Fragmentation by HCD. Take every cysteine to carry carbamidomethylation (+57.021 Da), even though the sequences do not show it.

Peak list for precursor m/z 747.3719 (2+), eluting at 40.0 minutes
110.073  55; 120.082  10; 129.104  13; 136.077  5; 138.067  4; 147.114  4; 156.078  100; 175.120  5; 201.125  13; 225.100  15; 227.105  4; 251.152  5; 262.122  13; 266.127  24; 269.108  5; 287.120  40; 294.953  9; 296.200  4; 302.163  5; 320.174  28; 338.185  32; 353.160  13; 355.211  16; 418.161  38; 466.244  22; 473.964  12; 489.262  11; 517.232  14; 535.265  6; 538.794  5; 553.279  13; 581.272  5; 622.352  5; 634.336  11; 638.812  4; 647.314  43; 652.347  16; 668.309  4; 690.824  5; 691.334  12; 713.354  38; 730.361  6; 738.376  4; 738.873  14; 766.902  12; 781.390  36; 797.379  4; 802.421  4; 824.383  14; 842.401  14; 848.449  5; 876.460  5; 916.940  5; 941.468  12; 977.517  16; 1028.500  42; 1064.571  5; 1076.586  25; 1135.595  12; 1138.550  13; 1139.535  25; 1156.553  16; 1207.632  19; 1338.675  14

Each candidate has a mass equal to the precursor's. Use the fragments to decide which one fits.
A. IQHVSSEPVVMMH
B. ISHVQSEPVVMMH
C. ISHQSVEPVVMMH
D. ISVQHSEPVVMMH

ISHQSVEPVVMMH, listed as C. The b and y ions that match come to 15 for A, 19 for B, 23 for C and 17 for D.

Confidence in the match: confident
Ion assignments:
Imm-H 110.073
y1-H2O 138.067
y1 156.078
b2 201.125
internal SH 225.100
internal EP 227.105
internal HQ 266.127
y2-H2O 269.108
y2 287.120
internal PVV 296.200
b3-H2O 320.174
b3 338.185
internal SHQ 353.160
y3 418.161
b4 466.244
b9 2+ 489.262
y4 517.232
b5-H2O 535.265
b10 2+ 538.794
b5 553.279
b6-H2O 634.336
y11 2+ 647.314
b6 652.347
y12 2+ 690.824
y6 713.354
p-H2O 2+ 738.376
b7 781.390
y7-H2O 824.383
y7 842.401
y8 941.468
b9 977.517
y9 1028.500
b10 1076.586
y10-H2O 1138.550
y10-NH3 1139.535
y10 1156.553
b11 1207.632
b12 1338.675